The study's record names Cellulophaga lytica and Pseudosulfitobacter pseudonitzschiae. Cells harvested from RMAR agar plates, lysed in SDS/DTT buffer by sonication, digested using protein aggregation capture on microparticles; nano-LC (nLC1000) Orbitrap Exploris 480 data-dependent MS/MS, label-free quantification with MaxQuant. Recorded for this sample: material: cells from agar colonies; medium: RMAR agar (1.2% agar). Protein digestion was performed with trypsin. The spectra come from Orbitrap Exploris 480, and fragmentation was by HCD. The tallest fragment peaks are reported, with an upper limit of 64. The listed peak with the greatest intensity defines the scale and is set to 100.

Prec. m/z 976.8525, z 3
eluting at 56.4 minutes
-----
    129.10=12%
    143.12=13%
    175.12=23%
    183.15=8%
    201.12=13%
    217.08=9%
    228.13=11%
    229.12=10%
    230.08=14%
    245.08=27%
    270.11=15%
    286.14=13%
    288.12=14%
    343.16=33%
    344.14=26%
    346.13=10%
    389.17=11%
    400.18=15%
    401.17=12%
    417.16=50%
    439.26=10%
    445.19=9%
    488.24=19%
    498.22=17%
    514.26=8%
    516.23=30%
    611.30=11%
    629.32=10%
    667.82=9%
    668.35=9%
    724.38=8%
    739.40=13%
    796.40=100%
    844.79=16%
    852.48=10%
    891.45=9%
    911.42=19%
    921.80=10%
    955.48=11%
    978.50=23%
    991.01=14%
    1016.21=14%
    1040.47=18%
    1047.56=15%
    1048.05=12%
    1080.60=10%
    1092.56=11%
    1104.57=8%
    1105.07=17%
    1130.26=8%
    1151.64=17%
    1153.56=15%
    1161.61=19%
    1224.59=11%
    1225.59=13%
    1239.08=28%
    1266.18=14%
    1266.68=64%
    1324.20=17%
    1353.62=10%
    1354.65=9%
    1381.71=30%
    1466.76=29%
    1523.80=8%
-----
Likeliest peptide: NTHINIGTGEDISIAQLADLIATTVGYK (0.60)
Neutral mass: 2927.536 Da
Labelled peaks:
1151.64  y11
739.40  y7
129.10  y1-18
1080.60  y10
852.48  y8
667.82  b13-18^2